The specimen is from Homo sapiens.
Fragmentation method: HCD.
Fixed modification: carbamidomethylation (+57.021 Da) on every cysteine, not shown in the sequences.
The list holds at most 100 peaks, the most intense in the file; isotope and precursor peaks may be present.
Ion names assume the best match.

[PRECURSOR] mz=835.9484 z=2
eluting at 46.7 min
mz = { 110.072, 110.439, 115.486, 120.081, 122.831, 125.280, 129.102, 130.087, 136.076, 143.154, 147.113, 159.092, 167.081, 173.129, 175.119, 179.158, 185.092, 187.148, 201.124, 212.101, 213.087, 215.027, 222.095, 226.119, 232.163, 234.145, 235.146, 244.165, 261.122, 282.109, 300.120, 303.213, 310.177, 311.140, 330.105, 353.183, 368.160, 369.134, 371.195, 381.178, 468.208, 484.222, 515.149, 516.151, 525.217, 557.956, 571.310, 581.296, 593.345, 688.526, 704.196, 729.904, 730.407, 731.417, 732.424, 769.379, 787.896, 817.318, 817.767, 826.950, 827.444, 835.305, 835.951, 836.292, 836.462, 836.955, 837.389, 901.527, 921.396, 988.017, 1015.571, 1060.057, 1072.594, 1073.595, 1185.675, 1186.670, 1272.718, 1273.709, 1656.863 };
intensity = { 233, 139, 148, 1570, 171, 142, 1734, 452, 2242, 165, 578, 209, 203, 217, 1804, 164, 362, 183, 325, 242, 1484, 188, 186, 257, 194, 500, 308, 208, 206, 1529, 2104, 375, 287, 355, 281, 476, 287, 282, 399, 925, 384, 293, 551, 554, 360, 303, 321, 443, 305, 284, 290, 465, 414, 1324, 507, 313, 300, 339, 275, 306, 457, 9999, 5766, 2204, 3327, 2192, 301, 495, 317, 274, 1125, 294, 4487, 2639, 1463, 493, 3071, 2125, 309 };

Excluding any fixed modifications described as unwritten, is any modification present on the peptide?
No, nothing to report.

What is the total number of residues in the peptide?
15 residues long.

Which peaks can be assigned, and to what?
175.119: y1
303.213: y2
731.417: y5
901.527: y7
1015.571: y8
1072.594: y9
1185.675: y10
593.345: y10^2+
1272.718: y11
729.904: y13^2+
213.087: b2
300.120: b3
282.109: b3-H2O
381.178: b4-H2O
468.208: b5-H2O
581.296: b6-H2O
185.092: a2
826.950: prec-H2O^2+
827.444: prec-NH3^2+
835.951: prec^2+
173.129: int SL-CO
201.124: int SL
159.092: imm(W)
730.407: y13^2+ isotope
732.424: y5 isotope
1073.595: y9 isotope
1186.670: y10 isotope

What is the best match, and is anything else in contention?
PDSVSLGNGIWELKR
ID confidence: near certain, 99%